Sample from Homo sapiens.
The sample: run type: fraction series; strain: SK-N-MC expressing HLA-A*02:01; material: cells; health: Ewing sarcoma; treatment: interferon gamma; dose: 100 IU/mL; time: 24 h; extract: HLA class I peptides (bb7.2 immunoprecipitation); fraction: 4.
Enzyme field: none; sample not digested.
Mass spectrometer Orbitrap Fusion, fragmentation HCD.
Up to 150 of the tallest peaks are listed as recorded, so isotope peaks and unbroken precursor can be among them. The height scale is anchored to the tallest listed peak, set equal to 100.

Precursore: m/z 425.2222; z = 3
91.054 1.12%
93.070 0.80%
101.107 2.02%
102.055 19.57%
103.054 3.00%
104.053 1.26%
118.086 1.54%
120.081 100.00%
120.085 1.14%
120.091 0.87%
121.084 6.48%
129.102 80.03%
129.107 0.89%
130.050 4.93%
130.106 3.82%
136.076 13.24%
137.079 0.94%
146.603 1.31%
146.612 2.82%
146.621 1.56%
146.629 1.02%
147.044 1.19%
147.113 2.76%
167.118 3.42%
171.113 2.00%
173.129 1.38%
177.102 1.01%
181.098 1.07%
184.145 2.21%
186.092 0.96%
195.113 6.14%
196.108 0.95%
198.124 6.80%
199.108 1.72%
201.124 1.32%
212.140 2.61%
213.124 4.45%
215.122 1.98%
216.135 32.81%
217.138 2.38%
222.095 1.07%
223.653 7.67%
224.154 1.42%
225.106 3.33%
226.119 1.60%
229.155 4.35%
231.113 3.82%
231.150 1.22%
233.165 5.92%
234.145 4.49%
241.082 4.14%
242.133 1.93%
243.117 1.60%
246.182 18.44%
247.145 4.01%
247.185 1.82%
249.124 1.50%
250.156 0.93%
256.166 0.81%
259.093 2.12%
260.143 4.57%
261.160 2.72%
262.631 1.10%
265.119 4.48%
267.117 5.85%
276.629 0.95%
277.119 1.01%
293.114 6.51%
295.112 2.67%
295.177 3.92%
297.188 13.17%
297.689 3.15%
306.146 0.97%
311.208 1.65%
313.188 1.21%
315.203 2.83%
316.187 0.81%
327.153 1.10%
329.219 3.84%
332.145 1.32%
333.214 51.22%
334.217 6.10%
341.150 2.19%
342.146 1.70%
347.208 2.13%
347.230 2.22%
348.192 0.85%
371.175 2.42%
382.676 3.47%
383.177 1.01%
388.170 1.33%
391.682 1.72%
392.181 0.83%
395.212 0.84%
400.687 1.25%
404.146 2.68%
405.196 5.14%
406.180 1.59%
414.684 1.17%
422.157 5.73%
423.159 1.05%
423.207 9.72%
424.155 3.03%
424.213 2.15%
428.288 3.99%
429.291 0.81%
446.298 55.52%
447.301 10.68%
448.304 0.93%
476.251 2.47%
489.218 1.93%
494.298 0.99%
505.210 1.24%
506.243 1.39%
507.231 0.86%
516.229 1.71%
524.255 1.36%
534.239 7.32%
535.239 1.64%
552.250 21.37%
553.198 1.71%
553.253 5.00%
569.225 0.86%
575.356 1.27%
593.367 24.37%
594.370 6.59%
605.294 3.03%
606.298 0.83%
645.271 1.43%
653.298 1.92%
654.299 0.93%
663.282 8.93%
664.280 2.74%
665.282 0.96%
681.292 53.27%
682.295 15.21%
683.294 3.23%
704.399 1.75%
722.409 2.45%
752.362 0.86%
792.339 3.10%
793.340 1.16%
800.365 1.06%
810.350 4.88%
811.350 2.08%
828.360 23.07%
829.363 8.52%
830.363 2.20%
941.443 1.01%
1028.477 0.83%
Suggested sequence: KMYEEFLSKV
Posterior probability: 99%
Modified residues: none
Molecular formula: C59H92N12O17S
Intensity explained: 77%
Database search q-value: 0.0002
Precursor neutral mass: 1272.645 Da
Order not fixed by the main ion series: K1-M2
Assignments:
118.09,y1
246.18,y2
333.21,y3
446.30,y4
223.65,y4++
593.37,y5
297.19,y5++
722.41,y6
260.14,b2
423.21,b3
552.25,b4
276.63,b4++
681.29,b5
341.15,b5++
828.36,b6
414.68,b6++
941.44,b7
1028.48,b8
229.16,y2-NH3
315.20,y3-H2O
316.19,y3-NH3
428.29,y4-H2O
575.36,y5-H2O
704.40,y6-H2O
242.13,b2-H2O
243.12,b2-NH3
405.20,b3-H2O
406.18,b3-NH3
534.24,b4-H2O
663.28,b5-H2O
332.15,b5-H2O++
810.35,b6-H2O
101.11,a1
395.21,a3
524.26,a4
653.30,a5
800.37,a6
173.13,internal LS-CO
198.12,internal SK-H2O
201.12,internal LS
216.14,internal SK
233.17,internal FL-CO
241.08,internal EE-H2O
249.12,internal EF-CO
259.09,internal EE
261.16,internal FL
265.12,internal YE-CO
267.12,internal MY-CO
277.12,internal EF
293.11,internal YE
295.11,internal MY
311.21,internal LSK-H2O
329.22,internal LSK
348.19,internal FLS
404.15,internal YEE-H2O
422.16,internal YEE
424.16,internal MYE
553.20,internal MYEE
569.23,internal YEEF
102.06,immonium E
104.05,immonium M
120.08,immonium F
136.08,immonium Y
121.08,immonium F isotope
137.08,immonium Y isotope
217.14,internal SK isotope
224.15,y4++ isotope
247.19,y2 isotope
297.69,y5++ isotope
334.22,y3 isotope
423.16,internal YEE isotope
424.21,b3 isotope
429.29,y4-H2O isotope
447.30,y4 isotope
448.30,y4 2nd isotope
535.24,b4-H2O isotope
553.25,b4 isotope
594.37,y5 isotope
654.30,a5 isotope
664.28,b5-H2O isotope
665.28,b5-H2O 2nd isotope
682.30,b5 isotope
683.29,b5 2nd isotope
811.35,b6-H2O isotope
829.36,b6 isotope
830.36,b6 2nd isotope